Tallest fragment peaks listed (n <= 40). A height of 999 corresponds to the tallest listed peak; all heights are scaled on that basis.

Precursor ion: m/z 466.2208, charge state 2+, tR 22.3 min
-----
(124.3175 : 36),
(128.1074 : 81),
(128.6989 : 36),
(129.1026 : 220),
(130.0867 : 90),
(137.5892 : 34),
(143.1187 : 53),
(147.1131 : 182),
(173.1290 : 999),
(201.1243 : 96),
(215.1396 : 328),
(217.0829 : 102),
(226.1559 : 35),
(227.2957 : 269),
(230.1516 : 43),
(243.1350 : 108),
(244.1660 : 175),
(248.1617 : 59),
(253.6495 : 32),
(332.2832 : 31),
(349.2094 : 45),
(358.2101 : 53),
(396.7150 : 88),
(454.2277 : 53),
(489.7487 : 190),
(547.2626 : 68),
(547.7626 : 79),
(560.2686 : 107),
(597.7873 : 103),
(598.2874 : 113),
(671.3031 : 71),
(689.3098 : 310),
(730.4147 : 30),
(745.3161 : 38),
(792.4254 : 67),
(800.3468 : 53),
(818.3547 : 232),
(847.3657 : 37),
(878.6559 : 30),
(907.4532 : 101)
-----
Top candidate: LEESDNPK (99%)
PTMs: none
Formula: C38H62N10O17
Monoisotopic mass: 930.4294 Da
Precursor error: -2.6 ppm
Matched intensity: 40%
Bonds covered: 6 of 7
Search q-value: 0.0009
Order not shown by the fragments: S4-D5
What each peak is: a2 at 215.14; y6 at 689.31; y7 at 818.35; y1-H2O at 129.10; y1 at 147.11; y2 at 244.17; b2 at 243.14; y5 at 560.27; y1-NH3 at 130.09; y6-H2O at 671.30; y3 at 358.21; y7-H2O at 800.35; y2-H2O at 226.16

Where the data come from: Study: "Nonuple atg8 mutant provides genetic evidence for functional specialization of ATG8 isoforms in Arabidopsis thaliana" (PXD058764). Species sampled: Arabidopsis thaliana. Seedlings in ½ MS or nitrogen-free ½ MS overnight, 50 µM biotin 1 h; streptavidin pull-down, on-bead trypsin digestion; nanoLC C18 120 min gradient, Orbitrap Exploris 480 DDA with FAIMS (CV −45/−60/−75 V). The sample: strain: Col-0; material: seedlings, 7-day-old; extract: streptavidin pull-down of biotinylated proteins, on-bead trypsin digest. Proteins were digested with trypsin. Note that the data were acquired on Orbitrap Exploris 480 with HCD fragmentation.